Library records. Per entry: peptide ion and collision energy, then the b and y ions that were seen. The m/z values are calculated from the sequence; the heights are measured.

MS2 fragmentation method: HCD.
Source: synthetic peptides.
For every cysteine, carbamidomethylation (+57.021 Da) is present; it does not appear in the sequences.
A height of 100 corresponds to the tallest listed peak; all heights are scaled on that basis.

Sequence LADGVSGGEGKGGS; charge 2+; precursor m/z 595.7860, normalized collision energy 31
106.0499 / 2 "y1"
185.1284 / 21 "b2"
300.1554 / 14 "b3"
348.1878 / 5 "y4"
357.1768 / 15 "b4"
405.2092 / 16 "y5"
456.2453 / 10 "b5"
534.2518 / 4 "y6"
543.2647 / 4 "b13(2+)"
591.2733 / 10 "y7"
648.2947 / 32 "y8"
735.3268 / 100 "y9"
834.3952 / 7 "y10"
891.4166 / 14 "y11"
1006.4436 / 28 "y12"
1077.4807 / 7 "y13"

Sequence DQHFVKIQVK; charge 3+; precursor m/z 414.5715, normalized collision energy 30
147.1128 / 41 "y1"
244.0928 / 18 "b2"
244.1656 / 14 "y4(2+)"
246.1812 / 38 "y2"
308.2130 / 13 "y5(2+)"
357.7473 / 13 "y6(2+)"
374.2398 / 30 "y3"
381.1517 / 49 "b3"
431.2815 / 37 "y7(2+)"
434.7374 / 5 "b7(2+)"
487.3239 / 73 "y4"
498.7667 / 9 "b8(2+)"
499.8109 / 100 "y8(2+)"
528.2201 / 41 "b4"
615.4188 / 49 "y5"
627.2885 / 34 "b5"
714.4872 / 25 "y6"
755.3835 / 4 "b6"
861.5557 / 15 "y7"

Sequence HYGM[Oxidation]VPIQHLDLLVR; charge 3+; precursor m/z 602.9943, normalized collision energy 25
175.1190 / 10 "y1"
274.1874 / 3 "y2"
301.1295 / 56 "b2"
351.1574 / 15 "b6(2+)"
387.2714 / 3 "y3"
407.6995 / 3 "b7(2+)"
433.2664 / 31 "y7(2+)"
497.2956 / 6 "y8(2+)"
500.3555 / 18 "y4"
505.1864 / 2 "b4"
540.2582 / 47 "b9(2+)"
596.8002 / 25 "b10(2+)"
602.3641 / 89 "y10(2+)"
604.2548 / 39 "b5"
615.3824 / 41 "y5"
651.8983 / 6 "y11(2+)"
654.3137 / 20 "b11(2+)"
710.8557 / 10 "b12(2+)"
725.4160 / 3 "y12(2+)"
728.4665 / 43 "y6"
753.9267 / 100 "y13(2+)"
767.3978 / 10 "b13(2+)"
814.3916 / 16 "b7"
816.9319 / 7 "b14(2+)"
835.4584 / 78 "y14(2+)"
865.5254 / 51 "y7"
942.4502 / 27 "b8"
993.5840 / 18 "y8"
1203.7208 / 14 "y10"

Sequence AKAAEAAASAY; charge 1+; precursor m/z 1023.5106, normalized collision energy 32
200.1394 / 23 "b2"
271.1765 / 32 "b3"
340.1503 / 6 "y3"
342.2136 / 49 "b4"
471.2562 / 64 "b5"
542.2933 / 86 "b6"
613.3304 / 100 "b7"
684.3675 / 86 "b8"
771.3995 / 51 "b9"
842.4366 / 44 "b10"

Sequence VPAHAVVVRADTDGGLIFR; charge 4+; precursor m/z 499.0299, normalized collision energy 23
175.1190 / 2 "y1"
197.1284 / 2 "b2"
218.1394 / 9 "y3(2+)"
274.6814 / 3 "y4(2+)"
288.1686 / 1 "b6(2+)"
322.1874 / 23 "y2"
435.2714 / 35 "y3"
444.5737 / 3 "b13(3+)"
463.5809 / 5 "b14(3+)"
476.2616 / 5 "b5"
482.5880 / 2 "b15(3+)"
548.3555 / 5 "y4"
575.3300 / 3 "b6"
575.9847 / 9 "y16(3+)"
599.6637 / 8 "y17(3+)"
605.3770 / 5 "y5"
608.8435 / 5 "b12(2+)"
610.8228 / 3 "y11(2+)"
632.0146 / 100 "y18(3+)"
660.3569 / 6 "y12(2+)"
662.3984 / 6 "y6"
666.3569 / 7 "b13(2+)"
694.8677 / 7 "b14(2+)"
709.8912 / 11 "y13(2+)"
723.3784 / 45 "b15(2+)"
759.4254 / 3 "y14(2+)"
779.9205 / 15 "b16(2+)"
794.9439 / 3 "y15(2+)"

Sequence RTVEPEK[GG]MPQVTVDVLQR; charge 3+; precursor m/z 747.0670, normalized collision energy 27
175.1190 / 5 "y1"
303.1775 / 2 "y2"
357.2245 / 9 "b3"
416.2616 / 6 "y3"
477.7538 / 13 "b7(2+)"
486.2671 / 66 "b4"
515.3300 / 15 "y4"
543.2740 / 17 "b8(2+)"
577.8300 / 88 "y10(2+)"
583.3198 / 3 "b5"
591.8004 / 5 "b9(2+)"
630.3569 / 21 "y5"
643.3503 / 10 "y11(2+)"
655.8297 / 18 "b10(2+)"
705.3639 / 24 "b11(2+)"
712.3624 / 28 "b6"
755.8878 / 7 "b12(2+)"
764.4193 / 2 "y12(2+)"
830.4730 / 74 "y7"
862.9354 / 2 "b14(2+)"
877.4669 / 6 "y14(2+)"
912.4697 / 2 "b15(2+)"
929.5414 / 57 "y8"
954.5003 / 19 "b7"
1085.5408 / 75 "b8"
1154.6528 / 100 "y10"
1285.6932 / 9 "y11"

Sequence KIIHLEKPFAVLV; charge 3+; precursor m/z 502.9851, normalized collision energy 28
118.0863 / 32 "y1"
231.1703 / 41 "y2"
242.1863 / 2 "b2"
355.2704 / 8 "b3"
492.3293 / 11 "b4"
553.8397 / 4 "b9(2+)"
589.3582 / 25 "b10(2+)"
605.4133 / 7 "b5"
638.8925 / 100 "b11(2+)"
689.9265 / 1 "y12(2+)"
695.4344 / 42 "b12(2+)"
734.4559 / 7 "b6"
862.5509 / 2 "b7"

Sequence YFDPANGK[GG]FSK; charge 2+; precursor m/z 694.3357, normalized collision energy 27
147.1128 / 4 "y1"
234.1448 / 4 "y2"
311.1390 / 20 "b2"
381.2133 / 5 "y3"
426.1660 / 38 "b3"
481.7563 / 51 "y8(2+)"
539.2698 / 30 "y9(2+)"
612.8040 / 6 "y10(2+)"
680.3726 / 11 "y5"
794.4155 / 15 "y6"
865.4526 / 10 "y7"
962.5054 / 100 "y8"
1077.5323 / 57 "y9"
1224.6007 / 4 "y10"

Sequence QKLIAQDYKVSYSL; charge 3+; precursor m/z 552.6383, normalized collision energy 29
132.1019 / 100 "y1"
219.1339 / 80 "y2"
257.1608 / 5 "b2"
370.2449 / 19 "b3"
382.1973 / 4 "y3"
483.3289 / 14 "b4"
554.3661 / 10 "b5"
594.3428 / 5 "b10(2+)"
637.8588 / 13 "b11(2+)"
696.3926 / 16 "y6"
719.3904 / 10 "b12(2+)"
762.9065 / 10 "b13(2+)"
797.4516 / 7 "b7"
859.4560 / 14 "y7"
960.5149 / 13 "b8"
974.4829 / 14 "y8"

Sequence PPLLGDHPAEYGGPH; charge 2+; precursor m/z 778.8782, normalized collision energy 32
156.0768 / 24 "y1"
195.1128 / 8 "b2"
253.1295 / 51 "y2"
308.1969 / 22 "b3"
310.1510 / 21 "y3"
367.1725 / 33 "y4"
421.2809 / 21 "b4"
449.7427 / 4 "b9(2+)"
478.3024 / 2 "b5"
482.7172 / 4 "y9(2+)"
514.2640 / 11 "b10(2+)"
530.2358 / 35 "y5"
568.7414 / 4 "y11(2+)"
593.3293 / 44 "b6"
595.7957 / 3 "b11(2+)"
624.3064 / 5 "b12(2+)"
625.2834 / 17 "y12(2+)"
652.8171 / 17 "b13(2+)"
659.2784 / 10 "y6"
681.8255 / 10 "y13(2+)"
701.3435 / 6 "b14(2+)"
730.3519 / 100 "y14(2+)"
827.3682 / 68 "y8"
898.4781 / 4 "b9"
964.4272 / 32 "y9"
1027.5208 / 12 "b10"
1079.4541 / 5 "y10"
1136.4756 / 28 "y11"
1190.5841 / 11 "b11"
1247.6055 / 9 "b12"
1249.5596 / 13 "y12"
1304.6270 / 25 "b13"
1362.6437 / 11 "y13"
1459.6964 / 7 "y14"